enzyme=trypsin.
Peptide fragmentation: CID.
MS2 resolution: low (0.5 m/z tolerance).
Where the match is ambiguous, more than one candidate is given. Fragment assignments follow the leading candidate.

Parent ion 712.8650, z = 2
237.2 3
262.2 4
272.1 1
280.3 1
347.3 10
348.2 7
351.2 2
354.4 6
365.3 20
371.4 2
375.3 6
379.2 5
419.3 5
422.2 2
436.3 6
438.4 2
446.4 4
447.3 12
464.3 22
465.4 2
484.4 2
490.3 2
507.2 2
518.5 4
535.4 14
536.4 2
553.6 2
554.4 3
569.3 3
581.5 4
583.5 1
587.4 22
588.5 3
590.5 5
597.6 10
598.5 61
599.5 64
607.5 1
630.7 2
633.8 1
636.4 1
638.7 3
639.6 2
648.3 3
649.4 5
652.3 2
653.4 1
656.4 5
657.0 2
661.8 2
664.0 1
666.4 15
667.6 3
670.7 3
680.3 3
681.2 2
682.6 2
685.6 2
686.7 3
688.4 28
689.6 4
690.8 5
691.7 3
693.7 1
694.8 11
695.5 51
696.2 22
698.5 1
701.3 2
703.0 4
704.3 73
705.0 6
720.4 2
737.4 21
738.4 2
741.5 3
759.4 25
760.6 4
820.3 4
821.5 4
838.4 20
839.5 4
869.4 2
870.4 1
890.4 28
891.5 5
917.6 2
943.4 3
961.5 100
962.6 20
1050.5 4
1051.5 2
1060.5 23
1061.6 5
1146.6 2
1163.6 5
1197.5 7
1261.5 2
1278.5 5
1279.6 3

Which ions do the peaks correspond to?
262.2 is y2 +DK, 375.3 is y3 +I, 490.3 is y4 +D, 587.4 is y5 +P, 688.4 is y6 +T, 759.4 is y7 +A, 890.4 is y8 +M, 961.5 is y9 +A, 1060.5 is y10 +V, 599.5 is y11^2 +H, 656.4 is y12^2 +N, 365.3 is b3 +INH, 464.3 is b4 +V, 535.4 is b5 +A, 666.4 is b6 +M, 737.4 is b7 +A, 838.4 is b8 +T, 1050.5 is b10 +PD, 1163.6 is b11 +I, 569.3 is y5-18, 741.5 is y7-18, 943.4 is y9-18, 347.3 is b3-18, 446.4 is b4-18, 447.3 is b4-17, 518.5 is b5-17, 649.4 is b6-17, 720.4 is b7-17, 821.5 is b8-17, 436.3 is a4, 704.3 is p-18^2, 465.4 is b4 M+1, 536.4 is b5 M+1, 588.5 is y5 M+1, 689.6 is y6 M+1, 738.4 is b7 M+1, 760.6 is y7 M+1, 839.5 is b8 M+1, 891.5 is y8 M+1, 962.6 is y9 M+1, 1051.5 is b10 M+1, 1061.6 is y10 M+1

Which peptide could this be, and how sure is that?
  INHVAMATPDIDK (prob. 0.99)